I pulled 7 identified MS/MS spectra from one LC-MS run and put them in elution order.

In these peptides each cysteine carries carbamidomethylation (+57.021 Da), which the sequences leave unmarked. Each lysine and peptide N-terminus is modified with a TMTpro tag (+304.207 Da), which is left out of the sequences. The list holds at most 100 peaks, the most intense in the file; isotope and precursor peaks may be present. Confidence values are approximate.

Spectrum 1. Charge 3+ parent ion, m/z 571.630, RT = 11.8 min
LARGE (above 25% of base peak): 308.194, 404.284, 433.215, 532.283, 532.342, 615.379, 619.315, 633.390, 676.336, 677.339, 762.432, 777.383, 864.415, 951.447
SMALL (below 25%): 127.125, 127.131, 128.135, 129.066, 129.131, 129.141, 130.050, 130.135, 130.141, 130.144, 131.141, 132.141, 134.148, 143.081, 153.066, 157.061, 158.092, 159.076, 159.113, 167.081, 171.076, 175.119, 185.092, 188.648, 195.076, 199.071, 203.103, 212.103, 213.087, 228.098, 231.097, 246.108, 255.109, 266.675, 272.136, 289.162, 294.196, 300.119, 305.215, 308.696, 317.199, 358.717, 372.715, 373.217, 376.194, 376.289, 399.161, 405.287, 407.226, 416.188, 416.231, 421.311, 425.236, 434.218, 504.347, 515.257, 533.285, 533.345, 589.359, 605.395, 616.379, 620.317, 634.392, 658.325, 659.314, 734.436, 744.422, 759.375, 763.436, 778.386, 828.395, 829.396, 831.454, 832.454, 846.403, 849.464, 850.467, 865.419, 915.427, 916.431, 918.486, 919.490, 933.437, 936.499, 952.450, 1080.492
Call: VQTESSTGSVGSNR - firm, 99%
Elemental formula: C62[13C]7H118N20[15N]2O28 | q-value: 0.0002 | Protein: Protein pelota homolog (PELO, Q9BRX2) | Stretches of unproven order: none
Labelled peaks:
* 127.125 = tag reporter
* 127.131 = tag reporter
* 128.135 = tag reporter
* 129.131 = tag reporter
* 129.141 = tag reporter
* 130.135 = tag reporter
* 130.141 = tag reporter
* 130.144 = tag reporter
* 131.141 = tag reporter
* 132.141 = tag reporter
* 134.148 = tag reporter
* 158.092 = y(1)-NH3
* 159.076 = internal TG
* 175.119 = y(1)
* 203.103 = internal TE-CO
* 213.087 = internal TE-H2O
* 228.098 = internal STG-H2O
* 231.097 = internal TE
* 246.108 = internal STG
* 272.136 = y(2)-NH3
* 289.162 = y(2)
* 305.215 = cleaved tag
* 376.194 = y(3)
* 376.289 = a(1)
* 404.284 = b(1)
* 405.287 = b(1) 13C
* 416.188 = y(4)-NH3
* 433.215 = y(4)
* 434.218 = y(4) 13C
* 504.347 = a(2)
* 515.257 = y(5)-NH3
* 532.283 = y(5)
* 532.342 = b(2)
* 533.285 = y(5) 13C
* 533.345 = b(2) 13C
* 605.395 = a(3)
* 615.379 = b(3)-H2O
* 616.379 = b(3)-H2O 13C
* 619.315 = y(6)
* 620.317 = y(6) 13C
* 633.390 = b(3)
* 634.392 = b(3) 13C
* 658.325 = y(7)-H2O
* 659.314 = y(7)-NH3
* 676.336 = y(7)
* 677.339 = y(7) 13C
* 734.436 = a(4)
* 744.422 = b(4)-H2O
* 759.375 = y(8)-H2O
* 762.432 = b(4)
* 763.436 = b(4) 13C
* 777.383 = y(8)
* 778.386 = y(8) 13C
* 831.454 = b(5)-H2O
* 832.454 = b(5)-H2O 13C
* 846.403 = y(9)-H2O
* 849.464 = b(5)
* 850.467 = b(5) 13C
* 864.415 = y(9)
* 865.419 = y(9) 13C
* 918.486 = b(6)-H2O
* 919.490 = b(6)-H2O 13C
* 933.437 = y(10)-H2O
* 936.499 = b(6)
* 951.447 = y(10)
* 952.450 = y(10) 13C
* 1080.492 = y(11)

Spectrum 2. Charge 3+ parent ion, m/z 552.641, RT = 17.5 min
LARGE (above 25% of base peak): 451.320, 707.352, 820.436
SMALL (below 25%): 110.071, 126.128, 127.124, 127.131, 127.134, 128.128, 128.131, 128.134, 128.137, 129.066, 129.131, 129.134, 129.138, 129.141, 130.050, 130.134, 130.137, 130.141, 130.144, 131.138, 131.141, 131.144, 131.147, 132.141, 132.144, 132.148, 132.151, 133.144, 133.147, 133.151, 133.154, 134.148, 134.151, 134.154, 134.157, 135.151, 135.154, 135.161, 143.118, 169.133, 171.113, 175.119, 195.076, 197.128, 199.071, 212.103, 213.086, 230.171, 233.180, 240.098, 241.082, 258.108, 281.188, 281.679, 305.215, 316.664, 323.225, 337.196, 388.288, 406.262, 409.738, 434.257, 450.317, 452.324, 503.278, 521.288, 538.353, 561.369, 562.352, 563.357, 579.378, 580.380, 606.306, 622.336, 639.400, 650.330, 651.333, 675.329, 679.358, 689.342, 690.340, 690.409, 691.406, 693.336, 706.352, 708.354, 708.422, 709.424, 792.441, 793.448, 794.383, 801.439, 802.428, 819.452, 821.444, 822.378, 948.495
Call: ESEGLQEQK - firm, 99%
Elemental formula: C58[13C]14H120N14[15N]4O25 | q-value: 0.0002 | Protein: Testis-expressed protein 10 (TEX10, Q9NXF1) | Stretches of unproven order: none
Labelled peaks:
* 126.128 = tag reporter
* 127.124 = tag reporter
* 127.131 = tag reporter
* 127.134 = tag reporter
* 128.128 = tag reporter
* 128.131 = tag reporter
* 128.134 = tag reporter
* 128.137 = tag reporter
* 129.131 = tag reporter
* 129.134 = tag reporter
* 129.138 = tag reporter
* 129.141 = tag reporter
* 130.134 = tag reporter
* 130.137 = tag reporter
* 130.141 = tag reporter
* 130.144 = tag reporter
* 131.138 = tag reporter
* 131.141 = tag reporter
* 131.144 = tag reporter
* 131.147 = tag reporter
* 132.141 = tag reporter
* 132.144 = tag reporter
* 132.148 = tag reporter
* 132.151 = tag reporter
* 133.144 = tag reporter
* 133.147 = tag reporter
* 133.151 = tag reporter
* 133.154 = tag reporter
* 134.148 = tag reporter
* 134.151 = tag reporter
* 134.154 = tag reporter
* 134.157 = tag reporter
* 135.151 = tag reporter
* 135.154 = tag reporter
* 135.161 = tag reporter
* 143.118 = internal GL-CO
* 171.113 = internal GL
* 240.098 = internal QE-H2O
* 258.108 = internal QE
* 281.679 = y(2)-NH3++
* 305.215 = cleaved tag
* 406.262 = a(1)
* 409.738 = y(4)-H2O++
* 434.257 = b(1)
* 451.320 = y(1)
* 452.324 = y(1) 13C
* 503.278 = b(2)-H2O
* 521.288 = b(2)
* 561.369 = y(2)-H2O
* 562.352 = y(2)-NH3
* 563.357 = y(2)-NH3 13C
* 579.378 = y(2)
* 580.380 = y(2) 13C
* 622.336 = a(3)
* 650.330 = b(3)
* 651.333 = b(3) 13C
* 679.358 = a(4)
* 689.342 = b(4)-H2O
* 690.340 = b(4)-H2O 13C
* 690.409 = y(3)-H2O
* 707.352 = b(4)
* 708.354 = b(4) 13C
* 708.422 = y(3)
* 709.424 = y(3) 13C
* 792.441 = a(5)
* 793.448 = a(5) 13C
* 802.428 = b(5)-H2O
* 819.452 = y(4)-NH3
* 820.436 = b(5)
* 821.444 = b(5) 13C
* 948.495 = b(6)
Likely interfering peptide: GEDSEPVTSK/3 at m/z 552.97, with y(2) 538.353, b(3) 606.306, y(3) 639.400, b(4) 693.336, b(5) 822.378

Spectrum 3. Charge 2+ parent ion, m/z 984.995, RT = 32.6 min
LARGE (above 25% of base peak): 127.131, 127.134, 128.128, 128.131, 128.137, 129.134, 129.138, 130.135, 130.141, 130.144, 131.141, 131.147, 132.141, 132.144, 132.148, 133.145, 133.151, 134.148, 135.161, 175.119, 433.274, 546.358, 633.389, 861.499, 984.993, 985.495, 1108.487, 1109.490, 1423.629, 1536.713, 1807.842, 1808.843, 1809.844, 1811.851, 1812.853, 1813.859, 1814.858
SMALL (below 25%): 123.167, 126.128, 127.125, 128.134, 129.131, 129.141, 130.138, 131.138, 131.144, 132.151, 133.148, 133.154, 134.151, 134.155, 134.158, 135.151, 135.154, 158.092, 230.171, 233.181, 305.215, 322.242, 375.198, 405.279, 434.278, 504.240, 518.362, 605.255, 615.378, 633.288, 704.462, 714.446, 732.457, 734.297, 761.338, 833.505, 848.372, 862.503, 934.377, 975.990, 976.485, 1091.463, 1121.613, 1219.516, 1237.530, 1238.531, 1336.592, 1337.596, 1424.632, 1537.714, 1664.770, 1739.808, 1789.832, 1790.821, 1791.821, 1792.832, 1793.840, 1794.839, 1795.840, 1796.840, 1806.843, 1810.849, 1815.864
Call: QLSVEPYSQEEAER - firm, 99%
Elemental formula: C78[13C]7H134N20[15N]2O31 | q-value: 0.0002 | Protein: Zinc finger protein 593 (ZNF593, O00488) | Stretches of unproven order: P6-Y7, A12-E13
Labelled peaks:
* 126.128 = tag reporter
* 127.125 = tag reporter
* 127.131 = tag reporter
* 127.134 = tag reporter
* 128.128 = tag reporter
* 128.131 = tag reporter
* 128.134 = tag reporter
* 128.137 = tag reporter
* 129.131 = tag reporter
* 129.134 = tag reporter
* 129.138 = tag reporter
* 129.141 = tag reporter
* 130.135 = tag reporter
* 130.138 = tag reporter
* 130.141 = tag reporter
* 130.144 = tag reporter
* 131.138 = tag reporter
* 131.141 = tag reporter
* 131.144 = tag reporter
* 131.147 = tag reporter
* 132.141 = tag reporter
* 132.144 = tag reporter
* 132.148 = tag reporter
* 132.151 = tag reporter
* 133.145 = tag reporter
* 133.148 = tag reporter
* 133.151 = tag reporter
* 133.154 = tag reporter
* 134.148 = tag reporter
* 134.151 = tag reporter
* 134.155 = tag reporter
* 134.158 = tag reporter
* 135.151 = tag reporter
* 135.154 = tag reporter
* 135.161 = tag reporter
* 158.092 = y(1)-NH3
* 175.119 = y(1)
* 305.215 = cleaved tag
* 375.198 = y(3)
* 405.279 = a(1)
* 433.274 = b(1)
* 434.278 = b(1) 13C
* 504.240 = y(4)
* 518.362 = a(2)
* 546.358 = b(2)
* 605.255 = internal PYSQE
* 615.378 = b(3)-H2O
* 633.288 = y(5)
* 633.389 = b(3)
* 704.462 = a(4)
* 714.446 = b(4)-H2O
* 732.457 = b(4)
* 734.297 = internal PYSQEE
* 761.338 = y(6)
* 833.505 = a(5)
* 848.372 = y(7)
* 861.499 = b(5)
* 862.503 = b(5) 13C
* 975.990 = prec-H2O++
* 976.485 = prec-NH3++
* 984.993 = prec++
* 985.495 = prec++ 13C
* 1091.463 = y(9)-NH3
* 1108.487 = y(9)
* 1109.490 = y(9) 13C
* 1121.613 = b(7)
* 1219.516 = y(10)-H2O
* 1237.530 = y(10)
* 1238.531 = y(10) 13C
* 1336.592 = y(11)
* 1337.596 = y(11) 13C
* 1423.629 = y(12)
* 1424.632 = y(12) 13C
* 1536.713 = y(13)
* 1537.714 = y(13) 13C

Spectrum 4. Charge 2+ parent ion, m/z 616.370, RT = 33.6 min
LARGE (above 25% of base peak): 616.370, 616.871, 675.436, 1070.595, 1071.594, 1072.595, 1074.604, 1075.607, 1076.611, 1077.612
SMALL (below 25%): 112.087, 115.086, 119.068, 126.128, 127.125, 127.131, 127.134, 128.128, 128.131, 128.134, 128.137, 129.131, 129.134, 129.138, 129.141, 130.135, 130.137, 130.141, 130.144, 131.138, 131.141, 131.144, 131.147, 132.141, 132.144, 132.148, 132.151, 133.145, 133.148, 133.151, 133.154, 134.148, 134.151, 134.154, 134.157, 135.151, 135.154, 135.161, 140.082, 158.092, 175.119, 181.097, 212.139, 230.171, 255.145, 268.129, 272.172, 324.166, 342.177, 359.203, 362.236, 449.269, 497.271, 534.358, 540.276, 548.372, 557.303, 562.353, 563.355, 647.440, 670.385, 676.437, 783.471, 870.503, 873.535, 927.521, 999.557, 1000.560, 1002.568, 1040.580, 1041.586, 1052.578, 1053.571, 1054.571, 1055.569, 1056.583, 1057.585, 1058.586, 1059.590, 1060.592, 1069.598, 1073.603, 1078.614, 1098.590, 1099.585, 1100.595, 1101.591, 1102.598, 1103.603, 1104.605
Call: GSLLPTSPR - firm, 99%
Elemental formula: C48[13C]7H95N13[15N]2O16 | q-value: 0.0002 | Stretches of unproven order: P5-T6
Labelled peaks:
* 112.087 = imm R-NH3
* 126.128 = tag reporter
* 127.125 = tag reporter
* 127.131 = tag reporter
* 127.134 = tag reporter
* 128.128 = tag reporter
* 128.131 = tag reporter
* 128.134 = tag reporter
* 128.137 = tag reporter
* 129.131 = tag reporter
* 129.134 = tag reporter
* 129.138 = tag reporter
* 129.141 = tag reporter
* 130.135 = tag reporter
* 130.137 = tag reporter
* 130.141 = tag reporter
* 130.144 = tag reporter
* 131.138 = tag reporter
* 131.141 = tag reporter
* 131.144 = tag reporter
* 131.147 = tag reporter
* 132.141 = tag reporter
* 132.144 = tag reporter
* 132.148 = tag reporter
* 132.151 = tag reporter
* 133.145 = tag reporter
* 133.148 = tag reporter
* 133.151 = tag reporter
* 133.154 = tag reporter
* 134.148 = tag reporter
* 134.151 = tag reporter
* 134.154 = tag reporter
* 134.157 = tag reporter
* 135.151 = tag reporter
* 135.154 = tag reporter
* 135.161 = tag reporter
* 158.092 = y(1)-NH3
* 175.119 = y(1)
* 255.145 = y(2)-NH3
* 272.172 = y(2)
* 342.177 = y(3)-NH3
* 359.203 = y(3)
* 362.236 = b(1)
* 449.269 = b(2)
* 534.358 = a(3)
* 540.276 = y(5)-NH3
* 557.303 = y(5)
* 562.353 = b(3)
* 563.355 = b(3) 13C
* 616.370 = prec++
* 616.871 = prec++ 13C
* 647.440 = a(4)
* 670.385 = y(6)
* 675.436 = b(4)
* 676.437 = b(4) 13C
* 783.471 = y(7)
* 870.503 = y(8)
* 873.535 = b(6)

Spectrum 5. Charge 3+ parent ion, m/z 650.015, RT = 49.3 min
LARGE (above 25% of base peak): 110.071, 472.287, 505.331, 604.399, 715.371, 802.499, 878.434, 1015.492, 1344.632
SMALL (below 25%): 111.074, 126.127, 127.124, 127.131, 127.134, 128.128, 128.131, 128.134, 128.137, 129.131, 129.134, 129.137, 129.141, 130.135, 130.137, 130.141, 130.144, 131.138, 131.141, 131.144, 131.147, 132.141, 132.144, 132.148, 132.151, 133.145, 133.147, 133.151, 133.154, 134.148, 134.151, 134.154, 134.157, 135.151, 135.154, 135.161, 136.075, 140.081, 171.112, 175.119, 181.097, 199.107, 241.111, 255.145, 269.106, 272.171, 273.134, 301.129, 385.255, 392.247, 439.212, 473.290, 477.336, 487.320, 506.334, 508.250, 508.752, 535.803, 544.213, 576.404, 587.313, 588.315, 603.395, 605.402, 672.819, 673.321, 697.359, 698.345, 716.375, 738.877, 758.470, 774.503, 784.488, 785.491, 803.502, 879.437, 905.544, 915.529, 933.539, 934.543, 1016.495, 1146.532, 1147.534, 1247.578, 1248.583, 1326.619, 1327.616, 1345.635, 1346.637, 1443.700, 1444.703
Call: SIVPTMHYQDSLPR - firm, 99%
Elemental formula: C80[13C]7H139N21[15N]2O25S | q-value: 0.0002 | Protein: Carnitine O-palmitoyltransferase 2, mitochondrial (CPT2, P23786) | Stretches of unproven order: none
Labelled peaks:
* 110.071 = imm H
* 111.074 = imm H 13C
* 126.127 = tag reporter
* 127.124 = tag reporter
* 127.131 = tag reporter
* 127.134 = tag reporter
* 128.128 = tag reporter
* 128.131 = tag reporter
* 128.134 = tag reporter
* 128.137 = tag reporter
* 129.131 = tag reporter
* 129.134 = tag reporter
* 129.137 = tag reporter
* 129.141 = tag reporter
* 130.135 = tag reporter
* 130.137 = tag reporter
* 130.141 = tag reporter
* 130.144 = tag reporter
* 131.138 = tag reporter
* 131.141 = tag reporter
* 131.144 = tag reporter
* 131.147 = tag reporter
* 132.141 = tag reporter
* 132.144 = tag reporter
* 132.148 = tag reporter
* 132.151 = tag reporter
* 133.145 = tag reporter
* 133.147 = tag reporter
* 133.151 = tag reporter
* 133.154 = tag reporter
* 134.148 = tag reporter
* 134.151 = tag reporter
* 134.154 = tag reporter
* 134.157 = tag reporter
* 135.151 = tag reporter
* 135.154 = tag reporter
* 135.161 = tag reporter
* 136.075 = imm Y
* 171.112 = internal PT-CO
* 175.119 = y(1)
* 181.097 = internal PT-H2O
* 199.107 = internal PT
* 241.111 = internal MH-CO
* 255.145 = y(2)-NH3
* 269.106 = internal MH
* 272.171 = y(2)
* 273.134 = internal HY-CO
* 301.129 = internal HY
* 385.255 = y(3)
* 392.247 = b(1)
* 472.287 = y(4)
* 473.290 = y(4) 13C
* 477.336 = a(2)
* 487.320 = b(2)-H2O
* 505.331 = b(2)
* 506.334 = b(2) 13C
* 508.250 = y(8)++
* 508.752 = y(8)++ 13C
* 535.803 = b(7)++
* 544.213 = internal HYQD
* 576.404 = a(3)
* 587.313 = y(5)
* 588.315 = y(5) 13C
* 604.399 = b(3)
* 605.402 = b(3) 13C
* 672.819 = y(11)++
* 673.321 = y(11)++ 13C
* 697.359 = y(6)-H2O
* 698.345 = y(6)-NH3
* 715.371 = y(6)
* 716.375 = y(6) 13C
* 738.877 = b(10)++
* 774.503 = a(5)
* 784.488 = b(5)-H2O
* 785.491 = b(5)-H2O 13C
* 802.499 = b(5)
* 803.502 = b(5) 13C
* 878.434 = y(7)
* 879.437 = y(7) 13C
* 905.544 = a(6)
* 915.529 = b(6)-H2O
* 933.539 = b(6)
* 934.543 = b(6) 13C
* 1015.492 = y(8)
* 1016.495 = y(8) 13C
* 1146.532 = y(9)
* 1147.534 = y(9) 13C
* 1247.578 = y(10)
* 1248.583 = y(10) 13C
* 1326.619 = y(11)-H2O
* 1327.616 = y(11)-NH3
* 1344.632 = y(11)
* 1345.635 = y(11) 13C
* 1346.637 = y(11) 13C2
* 1443.700 = y(12)
* 1444.703 = y(12) 13C

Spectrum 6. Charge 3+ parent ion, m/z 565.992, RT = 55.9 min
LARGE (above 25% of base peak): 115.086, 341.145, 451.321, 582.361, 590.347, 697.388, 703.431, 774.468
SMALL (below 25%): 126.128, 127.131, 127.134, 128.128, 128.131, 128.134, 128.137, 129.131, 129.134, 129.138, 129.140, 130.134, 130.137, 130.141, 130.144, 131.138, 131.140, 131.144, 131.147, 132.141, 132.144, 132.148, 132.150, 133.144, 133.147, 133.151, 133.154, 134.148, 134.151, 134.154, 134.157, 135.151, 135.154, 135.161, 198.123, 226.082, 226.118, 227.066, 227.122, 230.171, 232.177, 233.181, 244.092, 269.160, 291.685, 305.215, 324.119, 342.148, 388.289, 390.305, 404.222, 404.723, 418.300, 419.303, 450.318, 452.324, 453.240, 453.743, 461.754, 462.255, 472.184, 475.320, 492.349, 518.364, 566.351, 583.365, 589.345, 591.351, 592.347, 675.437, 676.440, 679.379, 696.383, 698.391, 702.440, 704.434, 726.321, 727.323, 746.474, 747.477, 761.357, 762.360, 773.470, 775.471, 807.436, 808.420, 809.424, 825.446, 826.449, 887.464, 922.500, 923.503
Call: IGDLAPQDMK - firm, 99%
Elemental formula: C62[13C]14H128N14[15N]4O22S | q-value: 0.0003 | Protein: Rho GTPase-activating protein 18 (ARHGAP18, Q8N392) | Stretches of unproven order: none
Labelled peaks:
* 126.128 = tag reporter
* 127.131 = tag reporter
* 127.134 = tag reporter
* 128.128 = tag reporter
* 128.131 = tag reporter
* 128.134 = tag reporter
* 128.137 = tag reporter
* 129.131 = tag reporter
* 129.134 = tag reporter
* 129.138 = tag reporter
* 129.140 = tag reporter
* 130.134 = tag reporter
* 130.137 = tag reporter
* 130.141 = tag reporter
* 130.144 = tag reporter
* 131.138 = tag reporter
* 131.140 = tag reporter
* 131.144 = tag reporter
* 131.147 = tag reporter
* 132.141 = tag reporter
* 132.144 = tag reporter
* 132.148 = tag reporter
* 132.150 = tag reporter
* 133.144 = tag reporter
* 133.147 = tag reporter
* 133.151 = tag reporter
* 133.154 = tag reporter
* 134.148 = tag reporter
* 134.151 = tag reporter
* 134.154 = tag reporter
* 134.157 = tag reporter
* 135.151 = tag reporter
* 135.154 = tag reporter
* 135.161 = tag reporter
* 198.123 = internal PQ-CO
* 226.118 = internal PQ
* 227.122 = internal PQ 13C
* 244.092 = internal QD
* 291.685 = y(2)++
* 305.215 = cleaved tag
* 341.145 = internal PQD
* 342.148 = internal PQD 13C
* 390.305 = a(1)
* 404.222 = y(4)-H2O++
* 404.723 = y(4)-H2O++ 13C
* 418.300 = b(1)
* 419.303 = b(1) 13C
* 451.321 = y(1)
* 452.324 = y(1) 13C
* 453.240 = y(5)-NH3++
* 453.743 = y(5)-NH3++ 13C
* 461.754 = y(5)++
* 462.255 = y(5)++ 13C
* 472.184 = internal PQDM
* 475.320 = b(2)
* 582.361 = y(2)
* 583.365 = y(2) 13C
* 590.347 = b(3)
* 591.351 = b(3) 13C
* 675.437 = a(4)
* 676.440 = a(4) 13C
* 679.379 = y(3)-H2O
* 697.388 = y(3)
* 698.391 = y(3) 13C
* 703.431 = b(4)
* 704.434 = b(4) 13C
* 746.474 = a(5)
* 747.477 = a(5) 13C
* 774.468 = b(5)
* 775.471 = b(5) 13C
* 807.436 = y(4)-H2O
* 808.420 = y(4)-NH3
* 809.424 = y(4)-NH3 13C
* 825.446 = y(4)
* 826.449 = y(4) 13C
* 922.500 = y(5)
* 923.503 = y(5) 13C

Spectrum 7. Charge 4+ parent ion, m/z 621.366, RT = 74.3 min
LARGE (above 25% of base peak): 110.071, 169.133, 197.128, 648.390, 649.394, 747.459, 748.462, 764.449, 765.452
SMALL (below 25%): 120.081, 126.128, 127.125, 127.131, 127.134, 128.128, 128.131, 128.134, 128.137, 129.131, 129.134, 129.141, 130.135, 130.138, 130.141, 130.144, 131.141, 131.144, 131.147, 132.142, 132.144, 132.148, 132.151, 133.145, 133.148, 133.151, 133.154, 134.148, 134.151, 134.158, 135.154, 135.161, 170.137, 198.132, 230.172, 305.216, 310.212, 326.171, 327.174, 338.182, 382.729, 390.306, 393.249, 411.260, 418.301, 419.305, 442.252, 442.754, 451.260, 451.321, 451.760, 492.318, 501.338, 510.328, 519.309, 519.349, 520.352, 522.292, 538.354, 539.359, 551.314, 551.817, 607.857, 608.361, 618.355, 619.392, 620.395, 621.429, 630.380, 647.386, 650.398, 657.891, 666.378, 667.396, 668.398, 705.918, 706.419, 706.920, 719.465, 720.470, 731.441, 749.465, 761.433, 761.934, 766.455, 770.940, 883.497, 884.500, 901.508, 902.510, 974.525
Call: LTEVPVEPVLTVHPESK - firm, 99%
Elemental formula: C101[13C]14H190N22[15N]4O33 | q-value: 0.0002 | Protein: Pinin (PNN, Q9H307) | Stretches of unproven order: P5-E7, P8-V9, T11-V12
Labelled peaks:
* 110.071 = imm H
* 126.128 = tag reporter
* 127.125 = tag reporter
* 127.131 = tag reporter
* 127.134 = tag reporter
* 128.128 = tag reporter
* 128.131 = tag reporter
* 128.134 = tag reporter
* 128.137 = tag reporter
* 129.131 = tag reporter
* 129.134 = tag reporter
* 129.141 = tag reporter
* 130.135 = tag reporter
* 130.138 = tag reporter
* 130.141 = tag reporter
* 130.144 = tag reporter
* 131.141 = tag reporter
* 131.144 = tag reporter
* 131.147 = tag reporter
* 132.142 = tag reporter
* 132.144 = tag reporter
* 132.148 = tag reporter
* 132.151 = tag reporter
* 133.145 = tag reporter
* 133.148 = tag reporter
* 133.151 = tag reporter
* 133.154 = tag reporter
* 134.148 = tag reporter
* 134.151 = tag reporter
* 134.158 = tag reporter
* 135.154 = tag reporter
* 135.161 = tag reporter
* 169.133 = internal VP-CO
* 170.137 = internal VP-CO 13C
* 197.128 = internal VP
* 198.132 = internal VP 13C
* 305.216 = cleaved tag
* 310.212 = internal PVL
* 326.171 = internal EVP
* 327.174 = internal EVP 13C
* 338.182 = internal TVH
* 382.729 = y(4)++
* 390.306 = a(1)
* 411.260 = internal PVLT
* 418.301 = b(1)
* 419.305 = b(1) 13C
* 442.252 = y(5)-H2O++
* 442.754 = y(5)-H2O++ 13C
* 451.260 = y(5)++
* 451.321 = y(1)
* 451.760 = y(5)++ 13C
* 501.338 = b(2)-H2O
* 510.328 = internal PVLTV
* 519.349 = b(2)
* 520.352 = b(2) 13C
* 522.292 = internal PVEPV
* 538.354 = y(2)
* 539.359 = y(2) 13C
* 551.314 = y(7)++
* 551.817 = y(7)++ 13C
* 607.857 = y(8)++
* 608.361 = y(8)++ 13C
* 630.380 = b(3)-H2O
* 647.386 = internal PVLTVH
* 648.390 = b(3)
* 649.394 = b(3) 13C
* 650.398 = b(3) 13C2
* 667.396 = y(3)
* 668.398 = y(3) 13C
* 705.918 = y(10)++
* 706.419 = y(10)++ 13C
* 706.920 = y(10)++ 13C2
* 719.465 = a(4)
* 720.470 = a(4) 13C
* 747.459 = b(4)
* 748.462 = b(4) 13C
* 749.465 = b(4) 13C2
* 761.433 = y(11)-H2O++
* 761.934 = y(11)-NH3++
* 764.449 = y(4)
* 765.452 = y(4) 13C
* 766.455 = y(4) 13C2
* 883.497 = y(5)-H2O
* 884.500 = y(5)-H2O 13C
* 901.508 = y(5)
* 902.510 = y(5) 13C

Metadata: The sample was taken from Homo sapiens. For digestion, trypsin was used. Method used for fragmentation: HCD.